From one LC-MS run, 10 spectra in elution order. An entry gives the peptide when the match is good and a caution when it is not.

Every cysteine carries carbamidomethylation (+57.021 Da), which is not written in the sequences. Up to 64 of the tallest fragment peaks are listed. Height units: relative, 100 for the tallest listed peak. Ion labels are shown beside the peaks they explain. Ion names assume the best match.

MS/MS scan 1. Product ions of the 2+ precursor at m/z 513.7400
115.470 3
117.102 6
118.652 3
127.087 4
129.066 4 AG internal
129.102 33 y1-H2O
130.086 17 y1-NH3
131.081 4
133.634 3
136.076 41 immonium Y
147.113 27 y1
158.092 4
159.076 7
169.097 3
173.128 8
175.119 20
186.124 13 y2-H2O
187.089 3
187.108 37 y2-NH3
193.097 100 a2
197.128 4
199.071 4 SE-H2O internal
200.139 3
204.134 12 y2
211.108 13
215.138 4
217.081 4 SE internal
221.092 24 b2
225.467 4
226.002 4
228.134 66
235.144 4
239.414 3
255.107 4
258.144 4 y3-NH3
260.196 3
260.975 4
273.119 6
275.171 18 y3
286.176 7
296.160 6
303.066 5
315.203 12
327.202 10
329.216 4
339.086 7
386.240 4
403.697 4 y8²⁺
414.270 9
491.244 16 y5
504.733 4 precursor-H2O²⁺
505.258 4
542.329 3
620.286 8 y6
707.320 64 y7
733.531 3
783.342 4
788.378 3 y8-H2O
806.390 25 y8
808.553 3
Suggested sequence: GYVSESEAGK
Estimated confidence: 99%
Also possible: n/a
Mass error: -1.1 ppm
Backbone bonds with an ion: 7 of 9
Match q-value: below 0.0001
Neutral mass: 1025.465 Da
Residues whose order the peaks leave open: G1-Y2, S6-E7

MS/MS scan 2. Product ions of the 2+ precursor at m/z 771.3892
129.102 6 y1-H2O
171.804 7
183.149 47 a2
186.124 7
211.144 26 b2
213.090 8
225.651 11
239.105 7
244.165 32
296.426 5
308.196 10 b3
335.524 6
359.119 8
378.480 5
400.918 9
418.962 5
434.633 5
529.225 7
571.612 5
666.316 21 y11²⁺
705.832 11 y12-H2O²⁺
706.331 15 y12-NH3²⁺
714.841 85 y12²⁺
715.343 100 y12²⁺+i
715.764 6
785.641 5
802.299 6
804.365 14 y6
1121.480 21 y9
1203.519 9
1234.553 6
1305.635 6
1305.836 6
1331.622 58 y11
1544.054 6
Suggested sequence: LPPLSTEPDRCEK
Estimated confidence: 90%
Also possible: n/a
Mass error: +5.4 ppm
Backbone bonds with an ion: 5 of 12
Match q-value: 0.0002
Neutral mass: 1540.764 Da
Residues whose order the peaks leave open: S5-E7, P8-K13

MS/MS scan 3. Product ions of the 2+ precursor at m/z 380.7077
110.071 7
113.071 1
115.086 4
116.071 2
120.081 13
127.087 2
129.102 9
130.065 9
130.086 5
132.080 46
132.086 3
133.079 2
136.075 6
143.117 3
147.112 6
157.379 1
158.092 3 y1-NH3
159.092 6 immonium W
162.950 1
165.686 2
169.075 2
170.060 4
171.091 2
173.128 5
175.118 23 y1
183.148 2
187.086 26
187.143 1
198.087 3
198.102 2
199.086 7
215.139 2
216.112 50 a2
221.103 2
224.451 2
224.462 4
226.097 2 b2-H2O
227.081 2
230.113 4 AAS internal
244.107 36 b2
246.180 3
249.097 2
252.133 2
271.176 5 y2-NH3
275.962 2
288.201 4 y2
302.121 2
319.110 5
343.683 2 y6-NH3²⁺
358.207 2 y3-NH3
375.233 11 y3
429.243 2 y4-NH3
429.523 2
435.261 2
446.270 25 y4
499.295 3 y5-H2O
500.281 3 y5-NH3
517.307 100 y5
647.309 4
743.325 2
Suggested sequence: GWAASIR
Estimated confidence: 99%
Also possible: n/a
Mass error: -2.5 ppm
Backbone bonds with an ion: 5 of 6
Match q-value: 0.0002
Neutral mass: 759.401 Da
Residues whose order the peaks leave open: G1-W2

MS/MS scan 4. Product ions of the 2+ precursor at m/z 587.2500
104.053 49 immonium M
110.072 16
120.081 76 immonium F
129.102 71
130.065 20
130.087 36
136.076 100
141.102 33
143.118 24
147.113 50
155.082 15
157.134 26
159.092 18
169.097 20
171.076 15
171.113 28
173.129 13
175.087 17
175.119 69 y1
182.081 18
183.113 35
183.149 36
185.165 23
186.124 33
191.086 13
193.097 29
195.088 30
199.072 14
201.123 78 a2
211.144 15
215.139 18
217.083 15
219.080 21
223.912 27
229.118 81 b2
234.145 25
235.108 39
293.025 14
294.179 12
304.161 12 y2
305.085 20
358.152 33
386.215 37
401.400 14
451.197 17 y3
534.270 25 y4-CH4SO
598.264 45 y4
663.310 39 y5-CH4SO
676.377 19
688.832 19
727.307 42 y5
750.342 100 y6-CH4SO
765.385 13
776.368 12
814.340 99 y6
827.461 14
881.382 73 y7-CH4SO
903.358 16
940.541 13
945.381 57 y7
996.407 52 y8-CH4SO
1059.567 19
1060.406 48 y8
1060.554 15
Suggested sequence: LDMSEFM[Oxidation]ER
Estimated confidence: 75%
Also possible: LDMSEYMER (25%)
Neutral mass: 1172.485 Da

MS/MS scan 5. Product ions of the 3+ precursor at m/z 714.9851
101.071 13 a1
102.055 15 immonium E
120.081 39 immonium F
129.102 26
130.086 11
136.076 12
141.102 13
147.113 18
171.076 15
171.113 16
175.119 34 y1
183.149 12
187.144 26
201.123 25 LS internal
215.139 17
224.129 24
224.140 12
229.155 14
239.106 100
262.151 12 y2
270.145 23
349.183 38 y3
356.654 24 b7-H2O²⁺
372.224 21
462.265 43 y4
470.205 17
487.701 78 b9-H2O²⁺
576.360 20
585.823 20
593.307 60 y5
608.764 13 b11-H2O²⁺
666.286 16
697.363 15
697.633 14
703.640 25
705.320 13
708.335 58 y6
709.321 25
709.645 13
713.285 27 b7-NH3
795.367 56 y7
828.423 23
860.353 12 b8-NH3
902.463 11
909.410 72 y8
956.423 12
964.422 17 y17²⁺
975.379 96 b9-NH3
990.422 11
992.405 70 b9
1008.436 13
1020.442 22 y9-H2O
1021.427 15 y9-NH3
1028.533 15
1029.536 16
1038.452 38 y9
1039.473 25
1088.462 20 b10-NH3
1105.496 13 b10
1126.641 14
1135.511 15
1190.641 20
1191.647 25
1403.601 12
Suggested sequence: QSGGREDFDIENSDMLSSR
Estimated confidence: 99%
Also possible: n/a
Mass error: +2.4 ppm
Backbone bonds with an ion: 11 of 18
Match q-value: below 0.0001
Neutral mass: 2141.933 Da
Residues whose order the peaks leave open: Q1-S2, G3-D9

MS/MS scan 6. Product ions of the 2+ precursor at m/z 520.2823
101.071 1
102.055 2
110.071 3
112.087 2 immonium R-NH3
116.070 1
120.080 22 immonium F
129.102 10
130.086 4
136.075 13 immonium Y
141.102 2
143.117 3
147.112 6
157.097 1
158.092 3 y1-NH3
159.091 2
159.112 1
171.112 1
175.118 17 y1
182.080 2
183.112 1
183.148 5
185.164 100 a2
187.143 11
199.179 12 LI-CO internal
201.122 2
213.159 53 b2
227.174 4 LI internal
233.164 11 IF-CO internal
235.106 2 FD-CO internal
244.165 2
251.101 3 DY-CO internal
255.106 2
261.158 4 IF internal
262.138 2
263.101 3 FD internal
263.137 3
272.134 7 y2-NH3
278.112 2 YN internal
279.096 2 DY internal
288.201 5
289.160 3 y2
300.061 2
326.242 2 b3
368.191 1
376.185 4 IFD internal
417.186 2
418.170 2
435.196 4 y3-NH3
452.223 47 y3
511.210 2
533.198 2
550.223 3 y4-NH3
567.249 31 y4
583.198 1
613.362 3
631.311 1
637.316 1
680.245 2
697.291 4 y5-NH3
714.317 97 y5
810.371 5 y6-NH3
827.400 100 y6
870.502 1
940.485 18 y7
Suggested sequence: VLIFDYNR
Estimated confidence: 99%
Also possible: n/a
Mass error: +0.2 ppm
Backbone bonds with an ion: 7 of 7
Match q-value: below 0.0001
Neutral mass: 1038.550 Da
Residues whose order the peaks leave open: none

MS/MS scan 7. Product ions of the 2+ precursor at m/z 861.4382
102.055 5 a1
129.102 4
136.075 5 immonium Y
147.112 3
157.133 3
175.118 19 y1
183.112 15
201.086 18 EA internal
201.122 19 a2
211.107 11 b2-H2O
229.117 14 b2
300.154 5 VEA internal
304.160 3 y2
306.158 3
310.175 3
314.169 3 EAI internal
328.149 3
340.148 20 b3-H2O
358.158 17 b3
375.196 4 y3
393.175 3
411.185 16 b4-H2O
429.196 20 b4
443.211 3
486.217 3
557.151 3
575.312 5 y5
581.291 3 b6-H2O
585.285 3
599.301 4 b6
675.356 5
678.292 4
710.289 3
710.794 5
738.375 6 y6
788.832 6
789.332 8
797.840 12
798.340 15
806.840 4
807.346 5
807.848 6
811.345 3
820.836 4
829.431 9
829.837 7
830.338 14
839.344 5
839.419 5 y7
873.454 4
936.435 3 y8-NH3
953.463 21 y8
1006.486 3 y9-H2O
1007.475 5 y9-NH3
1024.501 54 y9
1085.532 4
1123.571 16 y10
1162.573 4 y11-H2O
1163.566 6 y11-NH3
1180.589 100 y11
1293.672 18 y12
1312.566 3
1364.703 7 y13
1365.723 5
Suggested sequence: EVEAIGVANTYSLAER
Estimated confidence: 99%
Also possible: n/a
Mass error: -0.8 ppm
Backbone bonds with an ion: 13 of 15
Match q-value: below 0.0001
Neutral mass: 1720.862 Da
Residues whose order the peaks leave open: E1-V2, S12-L13

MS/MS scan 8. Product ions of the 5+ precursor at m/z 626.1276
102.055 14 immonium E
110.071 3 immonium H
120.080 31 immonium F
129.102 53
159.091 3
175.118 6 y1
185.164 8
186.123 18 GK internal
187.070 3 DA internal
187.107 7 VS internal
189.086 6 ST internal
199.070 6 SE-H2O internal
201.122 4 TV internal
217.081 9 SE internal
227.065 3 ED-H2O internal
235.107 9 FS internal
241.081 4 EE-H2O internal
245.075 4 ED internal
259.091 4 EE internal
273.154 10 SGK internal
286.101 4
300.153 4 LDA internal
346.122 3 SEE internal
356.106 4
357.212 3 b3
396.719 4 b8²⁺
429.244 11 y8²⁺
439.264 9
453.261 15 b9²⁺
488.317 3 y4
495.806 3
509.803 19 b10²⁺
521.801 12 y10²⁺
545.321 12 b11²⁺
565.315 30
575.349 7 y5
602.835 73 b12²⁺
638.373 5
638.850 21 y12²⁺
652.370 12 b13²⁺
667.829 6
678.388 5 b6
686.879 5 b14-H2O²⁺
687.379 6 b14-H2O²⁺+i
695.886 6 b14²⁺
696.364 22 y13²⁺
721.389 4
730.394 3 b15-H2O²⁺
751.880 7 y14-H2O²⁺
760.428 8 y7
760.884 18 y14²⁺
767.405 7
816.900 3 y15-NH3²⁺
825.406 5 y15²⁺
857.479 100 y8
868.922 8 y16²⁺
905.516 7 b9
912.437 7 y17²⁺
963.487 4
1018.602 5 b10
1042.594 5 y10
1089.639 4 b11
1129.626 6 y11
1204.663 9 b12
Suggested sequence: KLDAHLGGLLADVSSEEDFSGKPGQSTVLR
Estimated confidence: 99%
Also possible: n/a
Mass error: +0.7 ppm
Backbone bonds with an ion: 20 of 29
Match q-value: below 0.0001
Neutral mass: 3125.602 Da
Residues whose order the peaks leave open: K1-D3, A4-L6, G21-K22, G24-Q25, T27-L29

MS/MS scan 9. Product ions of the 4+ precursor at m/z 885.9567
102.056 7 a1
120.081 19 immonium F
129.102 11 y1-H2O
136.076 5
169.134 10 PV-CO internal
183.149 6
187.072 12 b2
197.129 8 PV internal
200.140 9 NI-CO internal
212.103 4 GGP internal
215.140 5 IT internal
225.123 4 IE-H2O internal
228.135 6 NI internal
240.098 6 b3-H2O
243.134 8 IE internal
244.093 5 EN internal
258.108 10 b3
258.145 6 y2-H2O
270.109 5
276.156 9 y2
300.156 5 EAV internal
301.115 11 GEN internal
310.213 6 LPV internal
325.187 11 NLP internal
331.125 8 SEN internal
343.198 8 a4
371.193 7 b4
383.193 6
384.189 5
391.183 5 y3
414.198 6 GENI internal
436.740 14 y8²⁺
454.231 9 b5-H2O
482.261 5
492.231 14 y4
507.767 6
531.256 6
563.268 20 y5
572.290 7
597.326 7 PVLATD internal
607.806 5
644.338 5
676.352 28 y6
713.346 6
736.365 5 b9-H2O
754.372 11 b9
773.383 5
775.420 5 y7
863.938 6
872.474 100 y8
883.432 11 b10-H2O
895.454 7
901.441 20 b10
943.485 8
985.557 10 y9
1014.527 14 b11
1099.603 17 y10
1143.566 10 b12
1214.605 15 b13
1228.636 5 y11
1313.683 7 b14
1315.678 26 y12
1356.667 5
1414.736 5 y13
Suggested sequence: EGAITGGPAFIEAVGENILDATVSENLPVLATDEK
Estimated confidence: 99%
Also possible: n/a
Mass error: +2.7 ppm
Backbone bonds with an ion: 21 of 34
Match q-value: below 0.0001
Neutral mass: 3539.798 Da
Residues whose order the peaks leave open: E1-G2, T5-A9, G15-T22, E34-K35

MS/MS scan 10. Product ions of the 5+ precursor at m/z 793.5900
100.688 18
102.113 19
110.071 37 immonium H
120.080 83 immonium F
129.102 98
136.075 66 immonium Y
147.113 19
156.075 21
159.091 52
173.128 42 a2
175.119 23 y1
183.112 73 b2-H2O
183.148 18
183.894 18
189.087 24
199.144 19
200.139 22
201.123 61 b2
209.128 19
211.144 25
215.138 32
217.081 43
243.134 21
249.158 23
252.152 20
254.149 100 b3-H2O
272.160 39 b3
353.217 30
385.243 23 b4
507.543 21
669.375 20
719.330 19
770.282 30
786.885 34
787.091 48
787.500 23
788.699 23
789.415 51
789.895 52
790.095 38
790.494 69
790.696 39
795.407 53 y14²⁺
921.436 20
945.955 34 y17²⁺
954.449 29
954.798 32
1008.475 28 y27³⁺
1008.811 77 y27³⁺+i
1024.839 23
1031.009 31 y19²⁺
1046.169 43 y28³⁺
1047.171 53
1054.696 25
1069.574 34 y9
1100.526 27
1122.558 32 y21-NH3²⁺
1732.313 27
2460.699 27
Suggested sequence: ISALSEAGVIYVM[Oxidation]THDSIGLGEDGPTHQPIEHIASFR
Estimated confidence: 90%
Also possible: n/a
Mass error: -8.5 ppm
Backbone bonds with an ion: 10 of 36
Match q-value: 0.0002
Neutral mass: 3962.914 Da
Residues whose order the peaks leave open: I1-S2, S5-V9, Y11-I18, G19-L20, G21-D23, G24-Q28, P29-F36

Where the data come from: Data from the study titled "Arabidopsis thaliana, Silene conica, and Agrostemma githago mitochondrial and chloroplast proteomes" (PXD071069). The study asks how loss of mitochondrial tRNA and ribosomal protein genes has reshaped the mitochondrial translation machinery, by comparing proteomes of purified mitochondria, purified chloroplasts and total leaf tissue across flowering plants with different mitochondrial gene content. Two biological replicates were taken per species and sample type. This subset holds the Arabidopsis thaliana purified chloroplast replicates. Percoll-gradient chloroplasts from rosette leaves; lysis with PreOmics iST buffer, S-trap trypsin digestion; nanoLC (EASY-nLC 1200, Aurora 25 cm C18, 160 min gradient) on Q Exactive HF, positive ESI, data-dependent top-12 MS/MS; label-free quantification. Sample details: organism: Arabidopsis thaliana; strain: Col-0; material: purified chloroplasts from rosette leaves; time: about 9 weeks after sowing; medium: potting mix, short day (10 h light); extract: PreOmics iST lysis, S-trap tryptic digest. Protease used: trypsin. Acquisition details: instrument Q Exactive HF, fragmentation HCD.